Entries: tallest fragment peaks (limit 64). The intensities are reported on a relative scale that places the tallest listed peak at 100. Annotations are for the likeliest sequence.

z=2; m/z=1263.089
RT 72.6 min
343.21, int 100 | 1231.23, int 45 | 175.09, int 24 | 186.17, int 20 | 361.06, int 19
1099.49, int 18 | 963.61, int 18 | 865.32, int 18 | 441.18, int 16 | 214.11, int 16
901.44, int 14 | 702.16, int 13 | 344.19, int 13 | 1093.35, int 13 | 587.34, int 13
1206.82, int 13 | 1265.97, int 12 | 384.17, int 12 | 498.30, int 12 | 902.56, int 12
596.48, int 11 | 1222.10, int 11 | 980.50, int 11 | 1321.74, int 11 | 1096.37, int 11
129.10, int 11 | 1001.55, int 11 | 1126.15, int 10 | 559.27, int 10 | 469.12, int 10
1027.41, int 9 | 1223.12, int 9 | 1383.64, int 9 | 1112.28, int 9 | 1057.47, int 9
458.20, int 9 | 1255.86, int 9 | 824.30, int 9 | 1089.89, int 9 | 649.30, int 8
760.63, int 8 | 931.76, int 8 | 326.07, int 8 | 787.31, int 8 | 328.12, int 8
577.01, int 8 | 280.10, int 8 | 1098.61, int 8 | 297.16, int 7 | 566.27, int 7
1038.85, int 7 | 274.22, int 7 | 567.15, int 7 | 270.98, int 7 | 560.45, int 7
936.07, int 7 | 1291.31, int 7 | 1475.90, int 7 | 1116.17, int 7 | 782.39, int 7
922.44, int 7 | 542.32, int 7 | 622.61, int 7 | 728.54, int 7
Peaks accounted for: 343.21 y3, 175.09 y1, 186.17 a2, 361.06 b3, 963.61 b9, 865.32 y7, 441.18 y4-NH3, 214.11 b2, 702.16 y6, 1093.35 y9, 587.34 y5, 980.50 y8, 1321.74 y11, 559.27 b5-H2O, 458.20 y4, 326.07 y3-NH3, 577.01 b5
Putative IDs:
  NVM(ox)SELSGEKIDIIDYDEDPAR [almost certain, 99%]
Modifications: oxidation on M3 | Matched intensity: 41% | Cleavages seen: 13 of 21 | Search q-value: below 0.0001 | Neutral mass: 2524.163 Da

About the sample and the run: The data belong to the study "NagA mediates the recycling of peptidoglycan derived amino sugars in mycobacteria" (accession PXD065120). Material from Mycolicibacterium smegmatis was analysed. Protease for the digest: trypsin. Spectra were acquired on Orbitrap Fusion. Fragment m/z values are accurate only to about 0.5.